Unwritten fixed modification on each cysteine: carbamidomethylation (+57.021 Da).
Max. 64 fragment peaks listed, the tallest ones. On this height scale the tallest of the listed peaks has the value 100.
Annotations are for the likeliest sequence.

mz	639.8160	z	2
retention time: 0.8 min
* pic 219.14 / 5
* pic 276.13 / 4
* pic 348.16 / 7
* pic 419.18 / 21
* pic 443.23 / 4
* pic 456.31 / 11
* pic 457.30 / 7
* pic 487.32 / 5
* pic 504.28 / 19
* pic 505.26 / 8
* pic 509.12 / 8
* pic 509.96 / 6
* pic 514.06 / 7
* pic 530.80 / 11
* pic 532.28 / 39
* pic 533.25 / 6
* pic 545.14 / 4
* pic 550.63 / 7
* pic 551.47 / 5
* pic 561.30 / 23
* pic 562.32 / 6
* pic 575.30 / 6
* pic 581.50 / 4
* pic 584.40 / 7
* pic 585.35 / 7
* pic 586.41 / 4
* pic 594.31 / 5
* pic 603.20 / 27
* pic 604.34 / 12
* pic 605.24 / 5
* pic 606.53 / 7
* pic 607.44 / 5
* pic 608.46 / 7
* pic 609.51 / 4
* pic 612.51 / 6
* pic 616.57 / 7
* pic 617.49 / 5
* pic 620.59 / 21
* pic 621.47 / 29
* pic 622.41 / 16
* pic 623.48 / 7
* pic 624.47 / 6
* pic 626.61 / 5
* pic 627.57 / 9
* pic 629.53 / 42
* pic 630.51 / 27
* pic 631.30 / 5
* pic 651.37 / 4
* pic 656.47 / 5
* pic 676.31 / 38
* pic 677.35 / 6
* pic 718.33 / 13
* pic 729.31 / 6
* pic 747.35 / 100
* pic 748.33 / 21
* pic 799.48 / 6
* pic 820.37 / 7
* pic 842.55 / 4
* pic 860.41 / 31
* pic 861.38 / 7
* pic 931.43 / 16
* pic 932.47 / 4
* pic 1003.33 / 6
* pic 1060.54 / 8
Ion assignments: [(747.35, "y7"), (532.28, "b5"), (676.31, "y6"), (860.41, "y8"), (603.20, "b6"), (561.30, "y5"), (748.33, "y7 isotope"), (419.18, "b4"), (504.28, "y4"), (931.43, "y9"), (718.33, "b7"), (604.34, "b6 isotope"), (530.80, "y10²⁺"), (1060.54, "y10"), (505.26, "y4 isotope"), (861.38, "y8 isotope"), (348.16, "b3"), (677.35, "y6 isotope"), (729.31, "y7-H2O"), (533.25, "b5 isotope"), (575.30, "a6"), (562.32, "y5 isotope"), (219.14, "b2"), (487.32, "y4-NH3"), (932.47, "y9 isotope"), (276.13, "y2")]
Interpretation: FAEAIADGDLTR (confident, 99%)
Modified residues: none; Calculated monoisotopic mass: 1277.6252 Da; Share of listed intensity explained: 58%; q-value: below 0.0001; Neutral mass: 1277.617 Da

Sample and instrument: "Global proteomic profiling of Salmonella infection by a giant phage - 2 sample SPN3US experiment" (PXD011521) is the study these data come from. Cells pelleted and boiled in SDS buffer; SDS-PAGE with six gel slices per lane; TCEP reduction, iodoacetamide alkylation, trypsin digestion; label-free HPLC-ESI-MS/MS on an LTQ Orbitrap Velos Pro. Enzyme used for proteolysis: trypsin. Instrument for these spectra: LTQ Orbitrap Velos. Fragment tolerance: 0.5 m/z.